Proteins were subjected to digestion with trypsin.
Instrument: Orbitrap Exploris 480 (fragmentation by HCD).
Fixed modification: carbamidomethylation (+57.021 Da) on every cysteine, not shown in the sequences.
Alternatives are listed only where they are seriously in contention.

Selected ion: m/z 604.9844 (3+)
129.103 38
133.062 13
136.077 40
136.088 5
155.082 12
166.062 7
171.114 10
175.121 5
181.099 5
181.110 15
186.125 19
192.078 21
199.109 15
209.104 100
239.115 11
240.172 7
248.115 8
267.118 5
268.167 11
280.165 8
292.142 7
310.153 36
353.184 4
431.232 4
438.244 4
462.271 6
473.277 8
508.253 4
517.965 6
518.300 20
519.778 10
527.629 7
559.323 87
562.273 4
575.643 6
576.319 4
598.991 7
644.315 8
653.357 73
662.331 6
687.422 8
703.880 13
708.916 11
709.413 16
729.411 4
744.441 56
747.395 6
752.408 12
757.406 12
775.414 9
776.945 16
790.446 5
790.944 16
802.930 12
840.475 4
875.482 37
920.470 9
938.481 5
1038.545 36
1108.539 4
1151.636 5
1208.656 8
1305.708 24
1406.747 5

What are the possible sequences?
AHTPTPGIYMGKPTVSR
ID confidence: 99%

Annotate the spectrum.
175.121  y1
462.271  y4
559.323  y5
280.165  y5++
687.422  y6
744.441  y7
875.482  y8
438.244  y8++
1038.545  y9
519.778  y9++
1151.636  y10
576.319  y10++
1208.656  y11
1305.708  y12
653.357  y12++
1406.747  y13
703.880  y13++
752.408  y14++
802.930  y15++
209.104  b2
310.153  b3
508.253  b5
662.331  b7
775.414  b8
938.481  b9
292.142  b3-H2O
644.315  b7-H2O
757.406  b8-H2O
920.470  b9-H2O
1108.539  b11-H2O
181.110  a2
598.991  precursor-H2O+++
155.082  internal PG
171.114  internal GI
181.099  internal TP-H2O
186.125  internal GK
199.109  internal TP
239.115  internal HT
268.167  internal PGI
353.184  internal PTPG
431.232  internal PGIY
562.273  internal PGIYM
136.077  Imm-Y